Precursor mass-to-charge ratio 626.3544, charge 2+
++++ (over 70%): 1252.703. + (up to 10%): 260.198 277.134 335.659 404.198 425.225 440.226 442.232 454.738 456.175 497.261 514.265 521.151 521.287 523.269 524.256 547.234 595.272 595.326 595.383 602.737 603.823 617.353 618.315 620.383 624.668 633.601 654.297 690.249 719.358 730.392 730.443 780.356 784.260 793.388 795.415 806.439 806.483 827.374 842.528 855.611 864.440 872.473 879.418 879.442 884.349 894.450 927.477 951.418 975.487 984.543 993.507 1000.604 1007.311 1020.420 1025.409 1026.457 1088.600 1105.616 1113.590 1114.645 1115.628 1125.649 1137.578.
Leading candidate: HNSALEQVLIK 99%
Chemical formula: C55H94N16O17
Monoisotopic mass: 1250.6983 Da
Mass error: -3.2 ppm
Intensity explained: 16%
Precursor neutral mass: 1250.694 Da
Peak identities:
ion	m/z
y2	260.198
y7	842.528
y9	1000.604
y10	1114.645
b5	523.269
b7	780.356
b8	879.442
b8²⁺	440.226
b10	1105.616
b9-NH3	975.487
prec-H2O²⁺	617.353

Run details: The material is from Nicotiana benthamiana. Experimental condition: material: leaf; treatment: TurboID-EYFP-p14 (bait); extract: streptavidin enrichment of biotinylated proteins; dose: 200 µM biotin; time: 40 h post-infiltration plus 6 h biotin; method: timsTOF Pro 2, DDA. Peptides were generated by digestion with trypsin.